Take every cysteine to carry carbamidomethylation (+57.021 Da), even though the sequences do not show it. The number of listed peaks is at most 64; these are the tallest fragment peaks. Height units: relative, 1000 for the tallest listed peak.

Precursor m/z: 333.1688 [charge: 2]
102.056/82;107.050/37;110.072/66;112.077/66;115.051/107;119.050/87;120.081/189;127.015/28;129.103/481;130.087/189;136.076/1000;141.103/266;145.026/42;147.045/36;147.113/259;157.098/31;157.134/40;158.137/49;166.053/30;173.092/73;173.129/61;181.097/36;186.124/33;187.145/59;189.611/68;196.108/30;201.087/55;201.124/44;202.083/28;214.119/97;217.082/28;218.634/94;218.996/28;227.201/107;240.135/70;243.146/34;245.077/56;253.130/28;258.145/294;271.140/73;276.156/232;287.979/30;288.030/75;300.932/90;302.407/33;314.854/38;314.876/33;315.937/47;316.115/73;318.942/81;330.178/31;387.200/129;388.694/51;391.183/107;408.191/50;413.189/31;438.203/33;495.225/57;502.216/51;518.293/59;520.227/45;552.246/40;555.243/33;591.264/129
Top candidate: GIGSGM[+15.9949]K
Confidence in the match: fairly high, 90%
Mods: oxidation on M6
Chemical formula: C26H48N8O10S
Explained intensity: 17%
From protein: Ephrin type-A receptor 4 (EPHA4, P54764)
Measured neutral mass: 664.323 Da
Order taken from the database: G1-I2, S4-M6
Marked peaks:
y1-H2O	129.103
y1-NH3	130.087
y1	147.113
y4	438.203
y5	495.225

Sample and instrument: The specimen is from Homo sapiens. The digest was prepared with trypsin. MS/MS on Q Exactive, fragmentation by HCD.